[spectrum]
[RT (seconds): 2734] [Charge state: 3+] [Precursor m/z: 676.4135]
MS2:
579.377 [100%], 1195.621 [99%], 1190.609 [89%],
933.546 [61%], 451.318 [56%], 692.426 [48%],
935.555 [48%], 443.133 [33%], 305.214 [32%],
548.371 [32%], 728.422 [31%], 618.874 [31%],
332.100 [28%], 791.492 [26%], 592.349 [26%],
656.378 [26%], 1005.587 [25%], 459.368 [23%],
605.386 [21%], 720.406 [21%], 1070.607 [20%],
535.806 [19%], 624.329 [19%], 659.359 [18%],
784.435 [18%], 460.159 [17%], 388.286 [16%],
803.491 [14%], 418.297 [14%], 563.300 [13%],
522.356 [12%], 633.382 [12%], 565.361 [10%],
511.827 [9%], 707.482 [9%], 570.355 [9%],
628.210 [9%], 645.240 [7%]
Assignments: 305.214: intact tag | 418.297: b1 | 451.318: y1 | 511.827: b4 2+ | 548.371: y2 | 605.386: y3 | 618.874: b6 2+ | 692.426: y4 | 791.492: y5 | 1005.587: y7
First choice: (+304.21)-LK(+304.21)GDVDVSGPK(+304.21) 99%
Modified residues: a TMTpro tag on the N-terminus, a TMTpro tag on K2 and a TMTpro tag on K11
Elemental formula: C72[13C]21H158N16[15N]6O26
Precursor error: -2.8 ppm
Backbone bonds with an ion: 7 of 10
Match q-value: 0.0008
From protein: Neuroblast differentiation-associated protein AHNAK (AHNAK, Q09666)
Measured neutral mass: 2026.219 Da
Order not fixed by the main ion series: K2-D4, V5-D6

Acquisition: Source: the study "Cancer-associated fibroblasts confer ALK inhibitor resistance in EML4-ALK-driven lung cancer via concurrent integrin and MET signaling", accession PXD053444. Sampled organism(s): Homo sapiens. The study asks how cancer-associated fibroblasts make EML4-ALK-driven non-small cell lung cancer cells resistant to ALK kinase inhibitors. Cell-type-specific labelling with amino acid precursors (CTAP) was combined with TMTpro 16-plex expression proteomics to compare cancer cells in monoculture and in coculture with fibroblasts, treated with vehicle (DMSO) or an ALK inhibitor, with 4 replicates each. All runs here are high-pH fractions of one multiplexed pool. Sample conditions: run type: fraction series; extract: whole proteome (no phospho-enrichment); tmt channels: vehicle (DMSO) or ALK inhibitor (AL1), monoculture or coculture with fibroblasts, 4 replicates each; fraction: 19. The digestion used trypsin. Spectrometer: Q Exactive.